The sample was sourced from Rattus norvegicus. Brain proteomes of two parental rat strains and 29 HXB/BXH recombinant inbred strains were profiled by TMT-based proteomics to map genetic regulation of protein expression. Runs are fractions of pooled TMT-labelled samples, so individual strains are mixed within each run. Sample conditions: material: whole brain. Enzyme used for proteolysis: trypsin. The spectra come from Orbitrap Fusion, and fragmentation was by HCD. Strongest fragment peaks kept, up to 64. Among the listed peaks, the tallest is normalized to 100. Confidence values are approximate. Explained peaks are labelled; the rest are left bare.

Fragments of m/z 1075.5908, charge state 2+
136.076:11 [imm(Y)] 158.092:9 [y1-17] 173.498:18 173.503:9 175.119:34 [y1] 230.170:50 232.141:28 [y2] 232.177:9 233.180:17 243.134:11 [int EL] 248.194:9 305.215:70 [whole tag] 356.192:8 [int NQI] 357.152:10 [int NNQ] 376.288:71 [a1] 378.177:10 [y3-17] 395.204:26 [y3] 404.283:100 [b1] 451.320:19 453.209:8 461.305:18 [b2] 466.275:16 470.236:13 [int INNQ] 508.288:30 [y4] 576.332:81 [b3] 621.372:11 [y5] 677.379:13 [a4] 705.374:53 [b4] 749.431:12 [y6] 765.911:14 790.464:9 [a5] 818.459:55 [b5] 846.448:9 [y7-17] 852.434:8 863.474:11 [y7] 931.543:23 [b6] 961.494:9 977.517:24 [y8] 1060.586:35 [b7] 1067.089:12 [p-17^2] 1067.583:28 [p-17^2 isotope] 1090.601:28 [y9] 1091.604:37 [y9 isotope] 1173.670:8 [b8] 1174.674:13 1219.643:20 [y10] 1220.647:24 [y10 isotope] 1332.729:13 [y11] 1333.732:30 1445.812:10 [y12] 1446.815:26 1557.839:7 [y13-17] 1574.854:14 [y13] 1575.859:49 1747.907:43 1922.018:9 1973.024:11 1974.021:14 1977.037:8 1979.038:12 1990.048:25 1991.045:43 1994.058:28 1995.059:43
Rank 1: (tmtpro)-VGDELLEINNQILYGR
Conf.: firm, 99%
Modified residues: a TMTpro tag on the N-terminus
Elemental formula: C89[13C]7H157N23[15N]2O30
Calculated mass: 2149.1704 Da
Explained intensity: 65%
Observed mass: 2149.167 Da
Residues the ladder does not order: none